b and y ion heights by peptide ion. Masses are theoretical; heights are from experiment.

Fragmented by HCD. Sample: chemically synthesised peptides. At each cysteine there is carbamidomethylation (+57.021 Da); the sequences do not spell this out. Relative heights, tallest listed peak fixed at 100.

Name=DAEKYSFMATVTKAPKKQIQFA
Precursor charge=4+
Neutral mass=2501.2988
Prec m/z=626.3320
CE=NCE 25
187.071 [15] [b2]
237.123 [25] [y2]
421.190 [6] [b7++]
487.293 [18] [y13+++]
510.972 [23] [y14+++]
522.229 [11] [b9++]
554.652 [9] [y15+++]
630.377 [44] [y11++]
679.911 [32] [y12++]
694.304 [19] [b6]
730.435 [80] [y13++]
756.068 [26] [b20+++]
765.954 [100] [y14++]
772.752 [15] [y20+++]
805.091 [12] [b21+++]
831.474 [30] [y15++]
841.373 [52] [b7]
972.413 [16] [b8]
1043.450 [10] [b9]

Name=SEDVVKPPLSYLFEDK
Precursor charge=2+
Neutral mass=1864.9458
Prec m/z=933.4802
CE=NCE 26
147.113 [4] [y1]
262.140 [10] [y2]
332.109 [25] [b3]
391.182 [3] [y3]
431.177 [58] [b4]
530.246 [40] [b5]
538.251 [7] [y4]
604.814 [3] [y10++]
651.335 [3] [y5]
658.341 [3] [b6]
668.861 [9] [y11++]
767.929 [4] [y13++]
825.443 [8] [y14++]
1111.567 [4] [y9]
1208.620 [100] [y10]
1336.715 [15] [y11]

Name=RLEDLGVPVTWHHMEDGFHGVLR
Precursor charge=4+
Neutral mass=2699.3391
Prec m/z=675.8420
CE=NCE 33
175.119 [28] [y1]
288.203 [9] [y2]
291.180 [27] [y5++]
393.224 [6] [y7++]
399.235 [8] [b3]
433.208 [4] [y11+++]
444.293 [31] [y4]
478.895 [7] [y12+++]
514.262 [36] [b4]
515.259 [9] [y9++]
574.604 [5] [y14+++]
581.352 [15] [y5]
627.346 [7] [b5]
639.977 [16] [y16+++]
649.309 [26] [y11++]
684.367 [100] [b6]
717.838 [15] [y12++]
783.436 [40] [b7]
785.442 [24] [y7]
900.469 [10] [y8]
910.936 [7] [y15++]
959.462 [18] [y16++]
1029.511 [12] [y9]
1160.552 [21] [y10]
1297.611 [15] [y11]

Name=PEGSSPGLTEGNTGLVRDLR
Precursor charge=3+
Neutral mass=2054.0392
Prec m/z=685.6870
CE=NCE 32
175.119 [19] [y1]
227.103 [46] [b2]
284.124 [19] [b3]
288.203 [98] [y2]
371.156 [9] [b4]
403.230 [3] [y3]
458.188 [7] [b5]
550.812 [12] [y10++]
615.333 [4] [y11++]
665.857 [12] [y12++]
722.399 [5] [y13++]
725.346 [2] [b8]
750.910 [12] [y14++]
799.436 [100] [y15++]
842.952 [27] [y16++]
884.429 [14] [b18++]
886.469 [14] [y17++]
914.979 [89] [y18++]
979.500 [47] [y19++]

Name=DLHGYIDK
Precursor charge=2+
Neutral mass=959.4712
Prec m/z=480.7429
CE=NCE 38
147.113 [100] [y1]
262.140 [18] [y2]
366.177 [21] [b3]
366.687 [20] [y6++]
423.199 [11] [b4]
586.262 [24] [b5]
595.309 [18] [y5]
732.367 [10] [y6]

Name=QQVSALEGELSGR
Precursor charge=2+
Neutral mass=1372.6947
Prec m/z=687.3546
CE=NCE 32
175.119 [7] [y1]
232.140 [7] [y2]
257.124 [34] [b2]
319.172 [14] [y3]
356.193 [11] [b3]
430.727 [2] [y8++]
432.257 [21] [y4]
443.225 [1] [b4]
466.246 [1] [y9++]
514.262 [1] [b5]
561.299 [6] [y5]
618.321 [70] [y6]
747.363 [70] [y7]
860.447 [62] [y8]
931.484 [42] [y9]
1018.516 [100] [y10]
1117.585 [64] [y11]
1245.643 [2] [y12]

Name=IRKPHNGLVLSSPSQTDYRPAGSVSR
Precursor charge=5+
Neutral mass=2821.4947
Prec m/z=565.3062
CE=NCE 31
175.119 [6] [y1]
316.703 [3] [b5++]
337.185 [2] [y7++]
398.287 [2] [b3]
402.235 [3] [b7++]
403.539 [2] [y11+++]
415.236 [4] [y8++]
448.251 [1] [y4]
458.777 [24] [b8++]
475.236 [2] [y13+++]
496.288 [2] [b14+++]
496.767 [100] [y9++]
505.273 [3] [y5]
507.587 [46] [y14+++]
508.312 [67] [b9++]
536.597 [3] [y15+++]
554.281 [33] [y10++]
564.854 [35] [b10++]
604.805 [66] [y11++]
608.370 [24] [b11++]
651.886 [49] [b12++]
668.834 [49] [y12++]
673.363 [11] [y7]
712.350 [58] [y13++]
743.928 [4] [b14++]
760.876 [38] [y14++]
804.392 [4] [y15++]
847.908 [2] [y16++]

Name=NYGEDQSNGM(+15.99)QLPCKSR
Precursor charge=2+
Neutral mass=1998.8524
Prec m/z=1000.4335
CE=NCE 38
175.119 [12] [y1]
262.151 [17] [y2]
278.114 [18] [b2]
335.135 [9] [b3]
390.246 [4] [y3]
550.277 [9] [y4]
647.329 [100] [y5]
711.335 [3] [y12++]
760.413 [17] [y6]
888.472 [11] [y7]
1092.529 [3] [y9]

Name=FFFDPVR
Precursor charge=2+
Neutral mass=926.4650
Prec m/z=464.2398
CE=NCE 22
175.119 [1] [y1]
274.187 [1] [y2]
295.144 [38] [b2]
317.171 [2] [y5++]
371.240 [24] [y3]
390.706 [4] [y6++]
442.213 [2] [b3]
486.267 [15] [y4]
557.239 [3] [b4]
633.336 [100] [y5]
654.292 [1] [b5]
753.361 [1] [b6]
780.404 [12] [y6]

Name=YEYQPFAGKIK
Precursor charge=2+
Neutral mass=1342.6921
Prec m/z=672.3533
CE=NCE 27
147.113 [4] [y1]
260.197 [3] [y2]
293.113 [51] [b2]
380.739 [3] [y7++]
388.292 [1] [y3]
444.769 [1] [y8++]
445.313 [5] [y4]
456.177 [14] [b3]
516.350 [4] [y5]
526.300 [13] [y9++]
584.235 [9] [b4]
590.822 [5] [y10++]
599.301 [1] [b10++]
760.472 [100] [y7]
828.356 [1] [b6]
888.530 [9] [y8]
899.393 [2] [b7]
1051.594 [27] [y9]
1084.510 [1] [b9]
1180.636 [4] [y10]
1197.594 [2] [b10]

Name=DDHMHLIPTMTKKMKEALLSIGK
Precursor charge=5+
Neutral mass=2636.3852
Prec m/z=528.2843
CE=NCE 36
147.113 [37] [y1]
159.113 [2] [y3++]
202.629 [3] [y4++]
204.134 [100] [y2]
231.061 [5] [b2]
259.171 [7] [y5++]
315.713 [3] [y6++]
317.218 [34] [y3]
318.613 [38] [b5++]
368.120 [25] [b3]
375.155 [89] [b6++]
404.250 [99] [y4]
431.697 [37] [b7++]
449.279 [5] [y12+++]
479.800 [5] [y9++]
480.224 [3] [b8++]
482.962 [2] [y13+++]
499.161 [21] [b4]
517.334 [62] [y5]
526.642 [2] [y14+++]
530.748 [7] [b9++]
545.320 [4] [y10++]
560.325 [9] [y15+++]
592.676 [89] [y16+++]
609.368 [11] [y11++]
636.219 [79] [b5]
669.999 [3] [b17+++]
673.415 [13] [y12++]
701.456 [11] [y7]
707.693 [6] [b18+++]
723.939 [8] [y13++]
749.304 [60] [b6]
789.460 [13] [y14++]
830.498 [7] [y8]
839.983 [14] [y15++]
862.388 [21] [b7]
888.510 [8] [y16++]
958.593 [2] [y9]
1089.634 [3] [y10]